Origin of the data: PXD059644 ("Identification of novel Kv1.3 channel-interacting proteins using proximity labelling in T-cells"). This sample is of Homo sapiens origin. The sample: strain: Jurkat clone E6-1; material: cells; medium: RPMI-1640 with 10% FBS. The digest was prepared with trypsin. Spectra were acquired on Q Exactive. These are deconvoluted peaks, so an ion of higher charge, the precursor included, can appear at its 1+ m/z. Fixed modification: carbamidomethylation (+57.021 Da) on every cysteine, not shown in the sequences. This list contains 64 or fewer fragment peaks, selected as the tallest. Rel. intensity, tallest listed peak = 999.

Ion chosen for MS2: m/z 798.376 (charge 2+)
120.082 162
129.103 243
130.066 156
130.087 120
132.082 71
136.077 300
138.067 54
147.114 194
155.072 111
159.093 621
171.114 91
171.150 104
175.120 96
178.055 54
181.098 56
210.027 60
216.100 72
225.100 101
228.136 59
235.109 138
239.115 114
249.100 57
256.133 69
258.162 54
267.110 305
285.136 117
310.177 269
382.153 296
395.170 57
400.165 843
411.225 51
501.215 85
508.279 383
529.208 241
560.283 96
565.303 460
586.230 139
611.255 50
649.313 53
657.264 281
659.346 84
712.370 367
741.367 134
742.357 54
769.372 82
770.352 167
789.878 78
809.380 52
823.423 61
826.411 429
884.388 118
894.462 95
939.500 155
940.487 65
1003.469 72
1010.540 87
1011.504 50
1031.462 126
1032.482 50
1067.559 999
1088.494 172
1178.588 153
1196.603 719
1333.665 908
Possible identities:
1) DFHEGAINFGPTYK (secure)
Elemental formula: C74H102N18O22
Share of listed intensity explained: 79%
Cleavages seen: 12 of 13
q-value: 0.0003
Organism: Homo sapiens
Order not shown by the fragments: D1-F2
Peak assignments: 120.08 = imm(F), 129.10 = y1-H2O, 130.09 = y1-NH3, 136.08 = imm(Y), 147.11 = y1, 228.14 = int(IN), 235.11 = a2, 239.12 = int(HE-CO), 249.10 = int(HE-H2O), 256.13 = int(GPT), 267.11 = int(HE), 285.14 = int(FH), 310.18 = y2, 382.15 = b3-H2O, 395.17 = int(HEGA), 400.17 = b3, 411.23 = y3, 501.22 = a4, 508.28 = y4, 529.21 = b4, 565.30 = y5, 586.23 = b5, 657.26 = b6, 712.37 = y6, 742.36 = a7, 770.35 = b7, 789.88 = prec-NH3 2+, 809.38 = y7-NH3, 826.41 = y7, 884.39 = b8, 939.50 = y8, 1003.47 = a9, 1010.54 = y9, 1031.46 = b9, 1067.56 = y10, 1088.49 = b10, 1178.59 = y11-H2O, 1196.60 = y11, 1333.67 = y12